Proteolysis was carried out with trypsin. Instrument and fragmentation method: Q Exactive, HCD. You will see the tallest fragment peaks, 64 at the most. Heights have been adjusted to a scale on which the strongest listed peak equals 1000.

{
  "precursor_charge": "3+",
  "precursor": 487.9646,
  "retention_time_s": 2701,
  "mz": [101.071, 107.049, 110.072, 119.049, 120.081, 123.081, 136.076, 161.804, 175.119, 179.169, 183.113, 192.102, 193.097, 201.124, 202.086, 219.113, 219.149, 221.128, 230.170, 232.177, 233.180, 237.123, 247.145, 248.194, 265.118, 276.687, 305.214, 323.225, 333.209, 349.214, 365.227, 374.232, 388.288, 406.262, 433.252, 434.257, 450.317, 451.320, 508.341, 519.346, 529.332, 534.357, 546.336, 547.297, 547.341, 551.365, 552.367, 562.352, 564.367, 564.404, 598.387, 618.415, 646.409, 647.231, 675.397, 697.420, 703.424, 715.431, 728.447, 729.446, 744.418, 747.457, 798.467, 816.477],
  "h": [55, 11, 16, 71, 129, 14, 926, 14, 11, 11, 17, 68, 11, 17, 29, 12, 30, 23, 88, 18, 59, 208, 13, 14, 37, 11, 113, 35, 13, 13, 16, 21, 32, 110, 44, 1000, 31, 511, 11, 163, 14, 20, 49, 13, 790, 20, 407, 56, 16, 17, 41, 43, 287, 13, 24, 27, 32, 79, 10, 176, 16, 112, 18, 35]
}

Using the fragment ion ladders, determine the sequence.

A neutral mass of 1460.872 Da follows from the precursor at m/z 487.9646 with charge 3+.

y ladder from the C-terminus, baseline water + proton = 19.018:
y1 451.320: +432.302 = K(+304.21)
y2 552.367: +101.047 = T
y3 715.431: +163.064 = Y
y4 816.477: +101.046 = T
Last y -> MH+ (whole peptide): 645.40 = a gap, not read here

The b-ion series, read from the N-terminus, with a start of 1.007 (one proton):
b1 434.257: +433.250 = E with the terminal +304.21
b2 547.341: +113.084 = L/I
b3 646.409: +99.068 = V
b4 747.457: +101.048 = T
Final b -> MH+ less water: 696.41 = a gap, not read here

[+304.2071]-EIVTYTK[+304.2071], calculated mass 1460.874 Da, is the peptide that was matched. The mass differences alone cannot distinguish L from I.

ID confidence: 99%
Fragment ions:
imm Y	136.076
int VT-H2O	183.113
int VT	201.124
int TY-CO	237.123
int TY	265.118
y2++	276.687
cleaved tag	305.214
y3-H2O++	349.214
a1+	406.262
b1+	434.257
y1+	451.320
a2+	519.346
b2-H2O+	529.332
y2-H2O+	534.357
b2+	547.341
y2+	552.367
a3+	618.415
b3+	646.409
y3-H2O+	697.420
y3+	715.431
b4-H2O+	729.446
b4+	747.457
y4-H2O+	798.467
y4+	816.477